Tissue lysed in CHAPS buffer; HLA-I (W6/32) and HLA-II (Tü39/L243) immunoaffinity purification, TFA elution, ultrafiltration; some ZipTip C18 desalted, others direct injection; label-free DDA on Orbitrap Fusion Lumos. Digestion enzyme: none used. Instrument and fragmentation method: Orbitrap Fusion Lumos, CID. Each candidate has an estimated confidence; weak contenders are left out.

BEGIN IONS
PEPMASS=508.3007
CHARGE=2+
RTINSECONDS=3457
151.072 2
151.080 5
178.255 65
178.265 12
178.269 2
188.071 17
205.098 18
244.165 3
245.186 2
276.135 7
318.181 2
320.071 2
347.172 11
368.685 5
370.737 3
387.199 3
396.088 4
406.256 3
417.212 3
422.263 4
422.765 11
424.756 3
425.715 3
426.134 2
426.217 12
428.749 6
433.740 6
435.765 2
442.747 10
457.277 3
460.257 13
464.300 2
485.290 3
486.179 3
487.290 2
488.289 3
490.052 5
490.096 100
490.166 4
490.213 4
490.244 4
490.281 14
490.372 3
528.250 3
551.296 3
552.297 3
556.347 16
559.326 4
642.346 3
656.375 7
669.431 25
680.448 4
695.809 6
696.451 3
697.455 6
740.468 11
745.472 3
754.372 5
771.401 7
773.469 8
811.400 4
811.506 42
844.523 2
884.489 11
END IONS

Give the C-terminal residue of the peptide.
The residue is tryptophan (W).

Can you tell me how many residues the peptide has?
9 residues.

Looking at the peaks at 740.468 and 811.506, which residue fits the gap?
Difference 71.038, in line with alanine (A) (residue mass 71.037).

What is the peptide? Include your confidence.
KSQIVIAAW
Conf.: very strong, 99%

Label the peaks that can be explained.
205.098: y1 | 276.135: y2 | 347.172: y3 | 370.737: b7^2+ | 406.256: b8^2+ | 457.277: b4 | 460.257: y4 | 556.347: b5 | 559.326: y5 | 669.431: b6 | 740.468: b7 | 811.506: b8

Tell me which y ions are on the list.
y1, y2, y3, y4 and y5.

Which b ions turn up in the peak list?
b4, b5, b6, b7 and b8.